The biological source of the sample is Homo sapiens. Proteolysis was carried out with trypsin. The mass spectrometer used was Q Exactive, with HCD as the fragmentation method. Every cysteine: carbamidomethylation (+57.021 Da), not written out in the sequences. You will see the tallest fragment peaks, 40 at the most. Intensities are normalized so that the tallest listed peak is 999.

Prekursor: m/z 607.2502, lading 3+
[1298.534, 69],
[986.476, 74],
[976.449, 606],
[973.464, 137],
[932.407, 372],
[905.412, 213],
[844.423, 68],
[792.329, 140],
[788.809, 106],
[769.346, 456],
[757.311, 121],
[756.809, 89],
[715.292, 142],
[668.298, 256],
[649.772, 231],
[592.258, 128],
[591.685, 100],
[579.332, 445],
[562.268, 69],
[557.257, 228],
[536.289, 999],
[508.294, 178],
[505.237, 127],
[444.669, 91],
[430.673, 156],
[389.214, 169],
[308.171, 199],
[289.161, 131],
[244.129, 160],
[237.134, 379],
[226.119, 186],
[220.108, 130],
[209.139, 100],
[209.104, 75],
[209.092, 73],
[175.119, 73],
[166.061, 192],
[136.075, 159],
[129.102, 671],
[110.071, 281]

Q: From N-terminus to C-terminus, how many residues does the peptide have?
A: The peptide is 15 residues long.

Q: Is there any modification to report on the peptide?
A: Yes, the peptide is modified: oxidation on M3 and deamidation on N5.

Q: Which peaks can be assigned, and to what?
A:
  110.071 Imm-H
  136.075 Imm-Y
  175.119 y1
  226.119 b2-H2O
  244.129 b2
  289.161 y2
  444.669 b8++
  505.237 y4
  592.258 y10++
  649.772 y11++
  668.298 y5
  715.292 y12++
  756.809 y13-CH4SO++
  757.311 y13-CH4SO++ isotope
  769.346 y6
  788.809 y13++
  932.407 y7
  1298.534 y11

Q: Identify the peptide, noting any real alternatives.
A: DKM[Oxidation]MN[Deamidated]GGHYTYSENR
Certainty: good, 90%
Close rivals: DKMM[Oxidation]N[Deamidated]GGHYTYSENR, speculative, 5%

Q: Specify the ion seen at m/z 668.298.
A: The peak at m/z 668.298 is y5: the last 5 residues (YSENR), charge 1+.

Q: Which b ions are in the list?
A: b2 and b8.

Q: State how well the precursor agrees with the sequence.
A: The calculated m/z comes out at 607.2507, for an error of -0.7 ppm.

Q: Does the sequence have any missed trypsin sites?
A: Yes, 1: after K2.